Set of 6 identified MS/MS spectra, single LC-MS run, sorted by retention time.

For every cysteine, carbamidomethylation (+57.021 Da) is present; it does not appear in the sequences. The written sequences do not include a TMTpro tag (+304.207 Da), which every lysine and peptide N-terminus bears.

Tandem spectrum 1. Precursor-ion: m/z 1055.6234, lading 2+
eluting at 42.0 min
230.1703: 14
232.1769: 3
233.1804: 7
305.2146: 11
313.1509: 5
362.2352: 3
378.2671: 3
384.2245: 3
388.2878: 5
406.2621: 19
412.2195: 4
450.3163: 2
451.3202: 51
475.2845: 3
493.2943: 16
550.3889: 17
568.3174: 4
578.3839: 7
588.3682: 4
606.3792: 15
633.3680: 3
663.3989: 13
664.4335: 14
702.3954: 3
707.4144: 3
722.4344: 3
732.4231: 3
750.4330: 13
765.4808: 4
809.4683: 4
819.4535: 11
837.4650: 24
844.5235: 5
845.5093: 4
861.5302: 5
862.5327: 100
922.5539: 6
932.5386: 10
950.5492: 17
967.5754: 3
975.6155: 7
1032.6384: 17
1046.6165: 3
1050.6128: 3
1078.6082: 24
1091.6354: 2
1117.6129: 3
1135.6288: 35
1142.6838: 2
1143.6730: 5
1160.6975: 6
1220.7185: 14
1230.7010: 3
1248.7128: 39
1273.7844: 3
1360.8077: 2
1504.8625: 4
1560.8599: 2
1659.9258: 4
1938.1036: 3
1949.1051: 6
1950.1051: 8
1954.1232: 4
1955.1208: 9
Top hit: TSLGSSIQGLPTNVK
How sure: confident
Modified residues: only the fixed ones
Precursor mass error: +1.5 ppm
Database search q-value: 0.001
Precursor neutral mass: 2109.232 Da
Identified fragments:
230.1703: 14 "unassigned"
232.1769: 3 "unassigned"
233.1804: 7 "unassigned"
305.2146: 11 "intact tag"
313.1509: 5 "PTN internal"
362.2352: 3 "unassigned"
378.2671: 3 "a(1)"
384.2245: 3 "unassigned"
388.2878: 5 "unassigned"
406.2621: 19 "b(1)"
412.2195: 4 "PTNV internal"
450.3163: 2 "unassigned"
451.3202: 51 "y(1)"
475.2845: 3 "b(2)-H2O"
493.2943: 16 "b(2)"
550.3889: 17 "y(2)"
568.3174: 4 "unassigned"
578.3839: 7 "a(3)"
588.3682: 4 "b(3)-H2O"
606.3792: 15 "b(3)"
633.3680: 3 "unassigned"
663.3989: 13 "b(4)"
664.4335: 14 "y(3)"
702.3954: 3 "unassigned"
707.4144: 3 "unassigned"
722.4344: 3 "a(5)"
732.4231: 3 "b(5)-H2O"
750.4330: 13 "b(5)"
765.4808: 4 "y(4)"
809.4683: 4 "a(6)"
819.4535: 11 "b(6)-H2O"
837.4650: 24 "b(6)"
844.5235: 5 "y(5)-H2O"
845.5093: 4 "y(5)-NH3"
861.5302: 5 "unassigned"
862.5327: 100 "y(5)"
922.5539: 6 "a(7)"
932.5386: 10 "b(7)-H2O"
950.5492: 17 "b(7)"
967.5754: 3 "unassigned"
975.6155: 7 "y(6)"
1032.6384: 17 "y(7)"
1046.6165: 3 "parent-H2O++"
1050.6128: 3 "a(8)"
1078.6082: 24 "b(8)"
1091.6354: 2 "unassigned"
1117.6129: 3 "b(9)-H2O"
1135.6288: 35 "b(9)"
1142.6838: 2 "y(8)-H2O"
1143.6730: 5 "y(8)-NH3"
1160.6975: 6 "y(8)"
1220.7185: 14 "a(10)"
1230.7010: 3 "b(10)-H2O"
1248.7128: 39 "b(10)"
1273.7844: 3 "y(9)"
1360.8077: 2 "y(10)"
1504.8625: 4 "y(12)"
1560.8599: 2 "b(13)"
1659.9258: 4 "b(14)"
1938.1036: 3 "unassigned"
1949.1051: 6 "unassigned"
1950.1051: 8 "unassigned"
1954.1232: 4 "unassigned"
1955.1208: 9 "unassigned"

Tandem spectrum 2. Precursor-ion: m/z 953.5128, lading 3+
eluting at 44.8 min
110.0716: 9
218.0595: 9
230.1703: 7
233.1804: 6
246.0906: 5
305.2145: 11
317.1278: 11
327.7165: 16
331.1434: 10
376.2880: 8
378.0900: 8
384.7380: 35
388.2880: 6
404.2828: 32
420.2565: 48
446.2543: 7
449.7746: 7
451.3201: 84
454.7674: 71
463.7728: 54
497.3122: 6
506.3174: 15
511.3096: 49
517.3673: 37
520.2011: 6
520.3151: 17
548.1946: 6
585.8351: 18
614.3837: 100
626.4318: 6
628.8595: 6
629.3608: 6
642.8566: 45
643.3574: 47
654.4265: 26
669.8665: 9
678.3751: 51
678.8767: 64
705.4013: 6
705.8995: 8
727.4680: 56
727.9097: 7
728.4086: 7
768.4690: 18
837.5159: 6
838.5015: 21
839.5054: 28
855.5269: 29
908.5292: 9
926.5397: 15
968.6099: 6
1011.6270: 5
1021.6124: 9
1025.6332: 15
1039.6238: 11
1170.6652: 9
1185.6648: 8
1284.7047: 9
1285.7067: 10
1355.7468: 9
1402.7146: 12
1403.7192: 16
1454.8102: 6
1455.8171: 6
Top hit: VIHNASIMNAVGCCGLQLYK at M+2
How sure: confident
Modified residues: only the fixed ones
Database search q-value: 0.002
Precursor neutral mass: 2857.517 Da (M+2 peak)
Identified fragments:
110.0716: 9 "imm(H)"
218.0595: 9 "GC internal"
230.1703: 7 "unassigned"
233.1804: 6 "unassigned"
246.0906: 5 "MN internal"
305.2145: 11 "intact tag"
317.1278: 11 "MNA internal"
327.7165: 16 "b(3)++"
331.1434: 10 "CGL internal"
376.2880: 8 "a(1)"
378.0900: 8 "GCC internal"
384.7380: 35 "b(4)++"
388.2880: 6 "unassigned"
404.2828: 32 "b(1)"
420.2565: 48 "b(5)++"
446.2543: 7 "unassigned"
449.7746: 7 "unassigned"
451.3201: 84 "y(1)"
454.7674: 71 "b(6)-H2O++"
463.7728: 54 "b(6)++"
497.3122: 6 "unassigned"
506.3174: 15 "unassigned"
511.3096: 49 "b(7)-H2O++"
517.3673: 37 "b(2)"
520.2011: 6 "unassigned"
520.3151: 17 "b(7)++"
548.1946: 6 "unassigned"
585.8351: 18 "b(8)++"
614.3837: 100 "y(2)"
626.4318: 6 "a(3)"
628.8595: 6 "unassigned"
629.3608: 6 "unassigned"
642.8566: 45 "b(9)++"
643.3574: 47 "b(9)++ 13C"
654.4265: 26 "b(3)"
669.8665: 9 "b(10)-NH3++"
678.3751: 51 "b(10)++"
678.8767: 64 "b(10)++ 13C"
705.4013: 6 "unassigned"
705.8995: 8 "unassigned"
727.4680: 56 "y(3)"
727.9097: 7 "b(11)++"
728.4086: 7 "b(11)++ 13C"
768.4690: 18 "b(4)"
837.5159: 6 "y(4)-H2O"
838.5015: 21 "y(4)-NH3"
839.5054: 28 "b(5)"
855.5269: 29 "y(4)"
908.5292: 9 "b(6)-H2O"
926.5397: 15 "b(6)"
968.6099: 6 "y(5)"
1011.6270: 5 "a(7)"
1021.6124: 9 "b(7)-H2O"
1025.6332: 15 "y(6)"
1039.6238: 11 "b(7)"
1170.6652: 9 "b(8)"
1185.6648: 8 "y(7)"
1284.7047: 9 "b(9)"
1285.7067: 10 "b(9) 13C"
1355.7468: 9 "b(10)"
1402.7146: 12 "y(9)"
1403.7192: 16 "y(9) 13C"
1454.8102: 6 "b(11)"
1455.8171: 6 "b(11) 13C"

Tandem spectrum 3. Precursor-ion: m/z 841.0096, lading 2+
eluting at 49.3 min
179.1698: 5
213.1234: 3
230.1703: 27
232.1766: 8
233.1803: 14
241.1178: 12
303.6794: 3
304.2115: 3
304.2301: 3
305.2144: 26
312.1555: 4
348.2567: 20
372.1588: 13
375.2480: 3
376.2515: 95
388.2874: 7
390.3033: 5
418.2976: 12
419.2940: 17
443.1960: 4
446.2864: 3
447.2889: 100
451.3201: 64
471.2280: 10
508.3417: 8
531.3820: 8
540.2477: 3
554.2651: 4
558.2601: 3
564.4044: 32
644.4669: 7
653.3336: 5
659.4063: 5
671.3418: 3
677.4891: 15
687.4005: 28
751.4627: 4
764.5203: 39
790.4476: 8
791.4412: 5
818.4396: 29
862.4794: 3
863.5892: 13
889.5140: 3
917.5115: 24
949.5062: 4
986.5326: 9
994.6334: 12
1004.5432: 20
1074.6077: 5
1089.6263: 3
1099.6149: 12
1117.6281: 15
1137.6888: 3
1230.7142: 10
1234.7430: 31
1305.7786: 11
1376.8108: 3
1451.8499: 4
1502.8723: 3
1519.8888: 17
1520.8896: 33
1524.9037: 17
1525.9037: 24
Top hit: AAPE(me)MVSLLK
How sure: fairly confident
Modified residues: methylation on E4
Precursor mass error: -5.6 ppm
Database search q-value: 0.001
Precursor neutral mass: 1680.005 Da
Identified fragments:
179.1698: 5 "unassigned"
213.1234: 3 "PE(me)-CO internal"
230.1703: 27 "unassigned"
232.1766: 8 "unassigned"
233.1803: 14 "unassigned"
241.1178: 12 "PE(me) internal"
303.6794: 3 "unassigned"
304.2115: 3 "unassigned"
304.2301: 3 "unassigned"
305.2144: 26 "intact tag"
312.1555: 4 "APE(me) internal"
348.2567: 20 "a(1)"
372.1588: 13 "PE(me)M internal"
375.2480: 3 "unassigned"
376.2515: 95 "b(1)"
388.2874: 7 "unassigned"
390.3033: 5 "unassigned"
418.2976: 12 "unassigned"
419.2940: 17 "a(2)"
443.1960: 4 "APE(me)M internal"
446.2864: 3 "unassigned"
447.2889: 100 "b(2)"
451.3201: 64 "y(1)"
471.2280: 10 "PE(me)MV internal"
508.3417: 8 "unassigned"
531.3820: 8 "unassigned"
540.2477: 3 "unassigned"
554.2651: 4 "unassigned"
558.2601: 3 "PE(me)MVS internal"
564.4044: 32 "y(2)"
644.4669: 7 "unassigned"
653.3336: 5 "unassigned"
659.4063: 5 "a(4)"
671.3418: 3 "PE(me)MVSL internal"
677.4891: 15 "y(3)"
687.4005: 28 "b(4)"
751.4627: 4 "unassigned"
764.5203: 39 "y(4)"
790.4476: 8 "a(5)"
791.4412: 5 "unassigned"
818.4396: 29 "b(5)"
862.4794: 3 "unassigned"
863.5892: 13 "y(5)"
889.5140: 3 "a(6)"
917.5115: 24 "b(6)"
949.5062: 4 "unassigned"
986.5326: 9 "b(7)-H2O"
994.6334: 12 "y(6)"
1004.5432: 20 "b(7)"
1074.6077: 5 "unassigned"
1089.6263: 3 "a(8)"
1099.6149: 12 "b(8)-H2O"
1117.6281: 15 "b(8)"
1137.6888: 3 "y(7)"
1230.7142: 10 "b(9)"
1234.7430: 31 "y(8)"
1305.7786: 11 "y(9)"
1376.8108: 3 "unassigned"
1451.8499: 4 "unassigned"
1502.8723: 3 "unassigned"
1519.8888: 17 "unassigned"
1520.8896: 33 "unassigned"
1524.9037: 17 "unassigned"
1525.9037: 24 "unassigned"

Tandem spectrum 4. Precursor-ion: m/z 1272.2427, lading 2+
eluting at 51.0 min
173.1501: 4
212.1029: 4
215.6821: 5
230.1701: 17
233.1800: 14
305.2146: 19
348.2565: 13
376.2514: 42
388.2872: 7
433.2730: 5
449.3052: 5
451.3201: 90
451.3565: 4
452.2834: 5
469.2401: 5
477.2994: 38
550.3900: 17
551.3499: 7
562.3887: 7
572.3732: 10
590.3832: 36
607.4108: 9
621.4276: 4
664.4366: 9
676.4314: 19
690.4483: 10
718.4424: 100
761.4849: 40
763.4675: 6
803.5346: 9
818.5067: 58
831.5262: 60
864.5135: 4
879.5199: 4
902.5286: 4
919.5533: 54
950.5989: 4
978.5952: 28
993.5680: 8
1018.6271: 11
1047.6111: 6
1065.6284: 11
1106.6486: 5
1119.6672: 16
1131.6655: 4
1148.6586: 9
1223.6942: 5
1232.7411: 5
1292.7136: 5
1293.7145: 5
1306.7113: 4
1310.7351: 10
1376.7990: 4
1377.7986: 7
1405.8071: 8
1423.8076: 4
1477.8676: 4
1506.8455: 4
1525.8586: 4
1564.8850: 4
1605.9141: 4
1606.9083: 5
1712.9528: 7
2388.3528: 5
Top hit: ATLQIFSTGSITVTGPNVK at M+1
How sure: confident
Modified residues: only the fixed ones
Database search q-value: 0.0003
Precursor neutral mass: 2542.471 Da (M+1 peak)
Identified fragments:
173.1501: 4 "unassigned"
212.1029: 4 "PN internal"
215.6821: 5 "unassigned"
230.1701: 17 "unassigned"
233.1800: 14 "unassigned"
305.2146: 19 "intact tag"
348.2565: 13 "a(1)"
376.2514: 42 "b(1)"
388.2872: 7 "unassigned"
433.2730: 5 "unassigned"
449.3052: 5 "a(2)"
451.3201: 90 "y(1)"
451.3565: 4 "unassigned"
452.2834: 5 "unassigned"
469.2401: 5 "unassigned"
477.2994: 38 "b(2)"
550.3900: 17 "y(2)"
551.3499: 7 "unassigned"
562.3887: 7 "a(3)"
572.3732: 10 "b(3)-H2O"
590.3832: 36 "b(3)"
607.4108: 9 "unassigned"
621.4276: 4 "unassigned"
664.4366: 9 "y(3)"
676.4314: 19 "unassigned"
690.4483: 10 "a(4)"
718.4424: 100 "b(4)"
761.4849: 40 "y(4)"
763.4675: 6 "unassigned"
803.5346: 9 "a(5)"
818.5067: 58 "y(5)"
831.5262: 60 "b(5)"
864.5135: 4 "unassigned"
879.5199: 4 "unassigned"
902.5286: 4 "y(6)-NH3"
919.5533: 54 "y(6)"
950.5989: 4 "a(6)"
978.5952: 28 "b(6)"
993.5680: 8 "unassigned"
1018.6271: 11 "y(7)"
1047.6111: 6 "b(7)-H2O"
1065.6284: 11 "b(7)"
1106.6486: 5 "unassigned"
1119.6672: 16 "y(8)"
1131.6655: 4 "unassigned"
1148.6586: 9 "b(8)-H2O"
1223.6942: 5 "b(9)"
1232.7411: 5 "unassigned"
1292.7136: 5 "b(10)-H2O"
1293.7145: 5 "b(10)-H2O 13C"
1306.7113: 4 "unassigned"
1310.7351: 10 "b(10)"
1376.7990: 4 "y(11)"
1377.7986: 7 "y(11) 13C"
1405.8071: 8 "b(11)-H2O"
1423.8076: 4 "b(11)"
1477.8676: 4 "y(12)"
1506.8455: 4 "b(12)-H2O"
1525.8586: 4 "unassigned"
1564.8850: 4 "y(13)"
1605.9141: 4 "b(13)-H2O"
1606.9083: 5 "b(13)-NH3"
1712.9528: 7 "unassigned"
2388.3528: 5 "unassigned"

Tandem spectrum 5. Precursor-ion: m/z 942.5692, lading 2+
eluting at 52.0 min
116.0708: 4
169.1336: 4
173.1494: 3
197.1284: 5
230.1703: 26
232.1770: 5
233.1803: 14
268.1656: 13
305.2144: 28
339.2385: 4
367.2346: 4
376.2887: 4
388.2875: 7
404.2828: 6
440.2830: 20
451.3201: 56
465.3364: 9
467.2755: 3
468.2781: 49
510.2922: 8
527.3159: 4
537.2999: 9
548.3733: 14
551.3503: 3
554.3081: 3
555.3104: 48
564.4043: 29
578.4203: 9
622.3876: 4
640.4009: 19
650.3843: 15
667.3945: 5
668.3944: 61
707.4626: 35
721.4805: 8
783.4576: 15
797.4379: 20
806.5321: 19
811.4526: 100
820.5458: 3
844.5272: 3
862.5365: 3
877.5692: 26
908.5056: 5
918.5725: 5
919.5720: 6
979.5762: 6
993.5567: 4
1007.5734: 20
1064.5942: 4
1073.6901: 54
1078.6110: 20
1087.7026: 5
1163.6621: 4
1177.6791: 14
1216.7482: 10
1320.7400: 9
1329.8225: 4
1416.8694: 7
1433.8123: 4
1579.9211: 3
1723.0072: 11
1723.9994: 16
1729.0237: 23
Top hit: YSLE(me)PVAVE(me)LK
How sure: fairly confident
Modified residues: methylation on E4 and methylation on E9
Precursor mass error: -1.4 ppm
Precursor neutral mass: 1883.124 Da
Identified fragments:
116.0708: 4 "unassigned"
169.1336: 4 "PV-CO internal"
173.1494: 3 "unassigned"
197.1284: 5 "PV internal"
230.1703: 26 "unassigned"
232.1770: 5 "unassigned"
233.1803: 14 "unassigned"
268.1656: 13 "PVA internal"
305.2144: 28 "intact tag"
339.2385: 4 "unassigned"
367.2346: 4 "PVAV internal"
376.2887: 4 "unassigned"
388.2875: 7 "unassigned"
404.2828: 6 "unassigned"
440.2830: 20 "a(1)"
451.3201: 56 "y(1)"
465.3364: 9 "unassigned"
467.2755: 3 "unassigned"
468.2781: 49 "b(1)"
510.2922: 8 "PVAVE(me) internal"
527.3159: 4 "a(2)"
537.2999: 9 "b(2)-H2O"
548.3733: 14 "unassigned"
551.3503: 3 "unassigned"
554.3081: 3 "unassigned"
555.3104: 48 "b(2)"
564.4043: 29 "y(2)"
578.4203: 9 "unassigned"
622.3876: 4 "unassigned"
640.4009: 19 "a(3)"
650.3843: 15 "b(3)-H2O"
667.3945: 5 "unassigned"
668.3944: 61 "b(3)"
707.4626: 35 "y(3)"
721.4805: 8 "unassigned"
783.4576: 15 "a(4)"
797.4379: 20 "unassigned"
806.5321: 19 "y(4)"
811.4526: 100 "b(4)"
820.5458: 3 "unassigned"
844.5272: 3 "unassigned"
862.5365: 3 "unassigned"
877.5692: 26 "y(5)"
908.5056: 5 "b(5)"
918.5725: 5 "unassigned"
919.5720: 6 "unassigned"
979.5762: 6 "a(6)"
993.5567: 4 "unassigned"
1007.5734: 20 "b(6)"
1064.5942: 4 "unassigned"
1073.6901: 54 "y(7)"
1078.6110: 20 "b(7)"
1087.7026: 5 "unassigned"
1163.6621: 4 "unassigned"
1177.6791: 14 "b(8)"
1216.7482: 10 "y(8)"
1320.7400: 9 "b(9)"
1329.8225: 4 "y(9)"
1416.8694: 7 "y(10)"
1433.8123: 4 "b(10)"
1579.9211: 3 "unassigned"
1723.0072: 11 "unassigned"
1723.9994: 16 "unassigned"
1729.0237: 23 "unassigned"

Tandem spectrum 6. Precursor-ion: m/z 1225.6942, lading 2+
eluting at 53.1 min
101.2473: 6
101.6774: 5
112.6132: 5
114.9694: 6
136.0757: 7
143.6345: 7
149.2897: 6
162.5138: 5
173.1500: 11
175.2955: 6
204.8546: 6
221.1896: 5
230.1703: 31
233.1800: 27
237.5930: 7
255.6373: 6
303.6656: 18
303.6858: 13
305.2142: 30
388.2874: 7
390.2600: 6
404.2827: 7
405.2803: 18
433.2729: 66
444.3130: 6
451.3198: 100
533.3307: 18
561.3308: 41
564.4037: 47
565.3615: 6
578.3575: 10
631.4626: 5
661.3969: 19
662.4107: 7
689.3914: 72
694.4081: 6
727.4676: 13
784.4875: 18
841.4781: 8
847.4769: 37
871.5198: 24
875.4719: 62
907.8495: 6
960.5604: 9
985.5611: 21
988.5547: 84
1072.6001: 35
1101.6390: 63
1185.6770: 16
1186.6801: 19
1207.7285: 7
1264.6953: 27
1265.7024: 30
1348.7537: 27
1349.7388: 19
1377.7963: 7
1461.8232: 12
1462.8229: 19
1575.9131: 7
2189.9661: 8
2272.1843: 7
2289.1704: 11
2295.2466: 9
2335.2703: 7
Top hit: QQQWLLYLSNSGYLK at M+1
How sure: confident
Modified residues: only the fixed ones
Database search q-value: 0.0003
Precursor neutral mass: 2449.374 Da (M+1 peak)
Identified fragments:
101.2473: 6 "unassigned"
101.6774: 5 "unassigned"
112.6132: 5 "unassigned"
114.9694: 6 "unassigned"
136.0757: 7 "imm(Y)"
143.6345: 7 "unassigned"
149.2897: 6 "unassigned"
162.5138: 5 "unassigned"
173.1500: 11 "unassigned"
175.2955: 6 "unassigned"
204.8546: 6 "unassigned"
221.1896: 5 "unassigned"
230.1703: 31 "unassigned"
233.1800: 27 "unassigned"
237.5930: 7 "unassigned"
255.6373: 6 "unassigned"
303.6656: 18 "unassigned"
303.6858: 13 "unassigned"
305.2142: 30 "intact tag"
388.2874: 7 "unassigned"
390.2600: 6 "unassigned"
404.2827: 7 "unassigned"
405.2803: 18 "a(1)"
433.2729: 66 "b(1)"
444.3130: 6 "unassigned"
451.3198: 100 "y(1)"
533.3307: 18 "a(2)"
561.3308: 41 "b(2)"
564.4037: 47 "y(2)"
565.3615: 6 "unassigned"
578.3575: 10 "unassigned"
631.4626: 5 "unassigned"
661.3969: 19 "a(3)"
662.4107: 7 "unassigned"
689.3914: 72 "b(3)"
694.4081: 6 "unassigned"
727.4676: 13 "y(3)"
784.4875: 18 "y(4)"
841.4781: 8 "unassigned"
847.4769: 37 "a(4)"
871.5198: 24 "y(5)"
875.4719: 62 "b(4)"
907.8495: 6 "unassigned"
960.5604: 9 "a(5)"
985.5611: 21 "y(6)"
988.5547: 84 "b(5)"
1072.6001: 35 "y(7)"
1101.6390: 63 "b(6)"
1185.6770: 16 "y(8)"
1186.6801: 19 "y(8) 13C"
1207.7285: 7 "unassigned"
1264.6953: 27 "b(7)"
1265.7024: 30 "b(7) 13C"
1348.7537: 27 "y(9)"
1349.7388: 19 "unassigned"
1377.7963: 7 "b(8)"
1461.8232: 12 "y(10)"
1462.8229: 19 "y(10) 13C"
1575.9131: 7 "unassigned"
2189.9661: 8 "unassigned"
2272.1843: 7 "unassigned"
2289.1704: 11 "unassigned"
2295.2466: 9 "unassigned"
2335.2703: 7 "unassigned"

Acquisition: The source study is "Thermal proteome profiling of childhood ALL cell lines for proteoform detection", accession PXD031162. The specimen is from Homo sapiens. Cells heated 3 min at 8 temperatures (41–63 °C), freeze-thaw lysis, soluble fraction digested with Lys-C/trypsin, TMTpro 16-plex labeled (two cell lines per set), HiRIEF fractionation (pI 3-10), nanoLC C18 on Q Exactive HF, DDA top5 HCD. Recorded for this sample: material: cells; health: childhood B cell precursor acute lymphoblastic leukemia; extract: soluble protein after heat treatment; fraction: 56. Proteins were cut into peptides with trypsin. The mass spectrometer used was Q Exactive HF, with HCD as the fragmentation method.